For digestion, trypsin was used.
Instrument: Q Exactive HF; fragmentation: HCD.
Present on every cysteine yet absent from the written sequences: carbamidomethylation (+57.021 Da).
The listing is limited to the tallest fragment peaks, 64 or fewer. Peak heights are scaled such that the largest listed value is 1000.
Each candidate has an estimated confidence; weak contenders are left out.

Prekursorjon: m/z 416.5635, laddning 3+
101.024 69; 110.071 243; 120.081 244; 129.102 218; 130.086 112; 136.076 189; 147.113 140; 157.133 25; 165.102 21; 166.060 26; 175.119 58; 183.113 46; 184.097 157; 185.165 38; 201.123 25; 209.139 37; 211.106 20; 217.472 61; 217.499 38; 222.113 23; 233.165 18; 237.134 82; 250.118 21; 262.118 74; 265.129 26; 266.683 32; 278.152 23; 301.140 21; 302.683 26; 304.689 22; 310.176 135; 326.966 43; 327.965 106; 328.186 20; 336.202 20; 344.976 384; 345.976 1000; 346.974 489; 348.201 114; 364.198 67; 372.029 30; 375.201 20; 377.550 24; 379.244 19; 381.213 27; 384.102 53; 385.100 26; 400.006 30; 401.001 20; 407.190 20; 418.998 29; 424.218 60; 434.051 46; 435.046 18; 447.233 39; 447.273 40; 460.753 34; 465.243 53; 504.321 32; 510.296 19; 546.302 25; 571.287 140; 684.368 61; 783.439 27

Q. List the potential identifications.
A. K(+100.02)VHVIFNYK
How sure: 0.99
Next best: n/a

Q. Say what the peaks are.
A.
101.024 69 [unknown]; 110.071 243 [immonium H]; 120.081 244 [immonium F]; 129.102 218 [y1-18]; 130.086 112 [y1-17]; 136.076 189 [immonium Y]; 147.113 140 [y1]; 157.133 25 [unknown]; 165.102 21 [unknown]; 166.060 26 [unknown]; 175.119 58 [unknown]; 183.113 46 [unknown]; 184.097 157 [unknown]; 185.165 38 [unknown]; 201.123 25 [a1]; 209.139 37 [unknown]; 211.106 20 [unknown]; 217.472 61 [unknown]; 217.499 38 [unknown]; 222.113 23 [unknown]; 233.165 18 [unknown]; 237.134 82 [unknown]; 250.118 21 [unknown]; 262.118 74 [unknown]; 265.129 26 [unknown]; 266.683 32 [unknown]; 278.152 23 [unknown]; 301.140 21 [unknown]; 302.683 26 [unknown]; 304.689 22 [unknown]; 310.176 135 [y2]; 326.966 43 [unknown]; 327.965 106 [unknown]; 328.186 20 [b2]; 336.202 20 [internal VHV]; 344.976 384 [unknown]; 345.976 1000 [unknown]; 346.974 489 [unknown]; 348.201 114 [unknown]; 364.198 67 [unknown]; 372.029 30 [unknown]; 375.201 20 [internal IFN]; 377.550 24 [unknown]; 379.244 19 [unknown]; 381.213 27 [unknown]; 384.102 53 [unknown]; 385.100 26 [unknown]; 400.006 30 [unknown]; 401.001 20 [unknown]; 407.190 20 [y3-17]; 418.998 29 [unknown]; 424.218 60 [y3]; 434.051 46 [unknown]; 435.046 18 [unknown]; 447.233 39 [b3-18]; 447.273 40 [unknown]; 460.753 34 [y7^2]; 465.243 53 [b3]; 504.321 32 [unknown]; 510.296 19 [unknown]; 546.302 25 [b4-18]; 571.287 140 [y4]; 684.368 61 [y5]; 783.439 27 [y6]